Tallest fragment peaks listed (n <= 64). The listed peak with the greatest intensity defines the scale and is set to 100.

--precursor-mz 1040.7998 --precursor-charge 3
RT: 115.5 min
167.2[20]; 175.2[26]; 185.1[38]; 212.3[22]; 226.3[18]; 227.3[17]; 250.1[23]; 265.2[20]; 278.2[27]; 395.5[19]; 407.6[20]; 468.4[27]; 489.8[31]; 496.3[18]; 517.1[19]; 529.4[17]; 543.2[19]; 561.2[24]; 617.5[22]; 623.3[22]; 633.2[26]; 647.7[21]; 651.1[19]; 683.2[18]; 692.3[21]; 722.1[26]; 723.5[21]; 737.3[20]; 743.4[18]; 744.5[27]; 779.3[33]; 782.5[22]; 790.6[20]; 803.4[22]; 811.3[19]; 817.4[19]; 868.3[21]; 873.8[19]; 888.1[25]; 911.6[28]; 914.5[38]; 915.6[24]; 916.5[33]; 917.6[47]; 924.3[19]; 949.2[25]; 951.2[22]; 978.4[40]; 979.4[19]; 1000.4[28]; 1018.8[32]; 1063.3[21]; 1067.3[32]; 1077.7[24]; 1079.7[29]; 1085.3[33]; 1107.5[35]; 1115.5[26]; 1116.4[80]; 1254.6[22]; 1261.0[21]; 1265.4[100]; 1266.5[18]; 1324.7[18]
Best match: SSS[Phospho]PS[Phospho]PSTPPVTTLPSLASSYHSNTQSSR
Reliability: 20%
Could also be: SSSPS[Phospho]PST[Phospho]PPVTTLPSLASSYHSNTQSSR (confidence 15%); SSS[Phospho]PSPST[Phospho]PPVTTLPSLASSYHSNTQSSR (confidence 10%); S[Phospho]SSPS[Phospho]PSTPPVTTLPSLASSYHSNTQSSR (confidence 10%)
These differ only in where the modification sits.
Precursor neutral mass: 3119.378 Da
Ions assigned under the best match:
y1 or b2: 175.2
y6 or b7-H3PO4: 692.3
y7: 779.3
y15 2+: 811.3
y16 2+: 868.3
y8: 916.5
b19 2+: 978.4
y19 2+: 1018.8
y20 2+: 1067.3
y9: 1079.7
b10: 1085.3
y21 2+: 1115.5
y12: 1324.7

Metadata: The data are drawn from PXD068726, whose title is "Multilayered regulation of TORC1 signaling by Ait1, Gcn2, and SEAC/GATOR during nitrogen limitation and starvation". The sample was obtained from Saccharomyces cerevisiae. The proteins were cleaved with trypsin. Mass spectrometer: Orbitrap Fusion Lumos. Expect fragment mass errors of up to 0.5 m/z.